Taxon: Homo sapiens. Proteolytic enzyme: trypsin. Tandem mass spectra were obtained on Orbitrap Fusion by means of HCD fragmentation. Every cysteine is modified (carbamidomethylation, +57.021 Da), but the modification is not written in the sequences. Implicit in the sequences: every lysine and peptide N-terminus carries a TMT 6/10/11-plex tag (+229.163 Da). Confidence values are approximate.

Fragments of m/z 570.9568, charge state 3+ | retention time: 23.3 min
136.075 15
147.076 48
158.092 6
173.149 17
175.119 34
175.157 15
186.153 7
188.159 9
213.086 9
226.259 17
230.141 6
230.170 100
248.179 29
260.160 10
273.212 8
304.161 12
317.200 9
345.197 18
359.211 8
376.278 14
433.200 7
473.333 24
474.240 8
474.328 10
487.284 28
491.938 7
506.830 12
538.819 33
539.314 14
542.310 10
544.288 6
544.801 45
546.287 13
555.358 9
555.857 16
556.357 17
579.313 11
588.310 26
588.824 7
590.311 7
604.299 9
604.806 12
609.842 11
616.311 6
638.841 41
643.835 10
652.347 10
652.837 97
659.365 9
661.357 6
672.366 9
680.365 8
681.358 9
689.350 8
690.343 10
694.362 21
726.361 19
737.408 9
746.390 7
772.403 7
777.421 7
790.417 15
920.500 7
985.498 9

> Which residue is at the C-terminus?
Q, glutamine.

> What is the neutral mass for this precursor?
The m/z less the proton mass (1.00728), all multiplied by 3, is 1709.849 Da.

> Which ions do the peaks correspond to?
y1 +Q (147.076), y2 +L (260.160), b1 +E (359.211), b3 +QE (616.311), b4++ +K (487.284), b5++ +D (544.801), b7++ +SE (652.837), b8++ +M[Oxidation] (726.361), b6-H2O++ (579.313), b7-H2O++ (643.835), cleaved tag (230.170)

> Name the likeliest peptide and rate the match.
#1 EQEKDSEM[Oxidation]LQ - high, 99%

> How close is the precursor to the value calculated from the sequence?
Calc. m/z 570.9589, error -3.6 ppm.